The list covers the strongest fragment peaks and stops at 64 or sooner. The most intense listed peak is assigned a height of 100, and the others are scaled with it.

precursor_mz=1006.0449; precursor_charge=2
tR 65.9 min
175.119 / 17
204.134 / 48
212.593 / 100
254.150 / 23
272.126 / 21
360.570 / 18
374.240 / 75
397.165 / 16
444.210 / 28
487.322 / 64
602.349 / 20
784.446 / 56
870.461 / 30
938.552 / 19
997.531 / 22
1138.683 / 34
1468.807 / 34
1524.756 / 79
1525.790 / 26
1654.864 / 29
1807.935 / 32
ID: ATVGDVNTDRPGLLDLK[Acetyl]GK (0.90)
PTMs: acetylation on K17
Molecular formula: C86H147N25O30
Theoretical neutral mass: 2010.0746 Da
Mass error: +0.3 ppm
Intensity explained: 71%
Bonds covered: 8 of 18
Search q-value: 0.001
Measured neutral mass: 2010.075 Da
Order not fixed by the main ion series: A1-V3, G4-D5, N7-D9, R10-L14, G18-K19
Assigned peaks: y(2) = 204.134; b(3)-H2O = 254.150; internal-VGD = 272.126; y(3) = 374.240; b(5) = 444.210; y(4) = 487.322; y(5) = 602.349; y(14)^2 = 784.446; y(16)^2 = 870.461; prec-NH3^2 = 997.531; y(10) = 1138.683; y(13) = 1468.807; b(15) = 1524.756; b(17) = 1807.935

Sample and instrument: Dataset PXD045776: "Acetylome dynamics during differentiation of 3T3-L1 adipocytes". Organism: Mus musculus. Proteins were subjected to digestion with trypsin. Recorded on Q Exactive HF.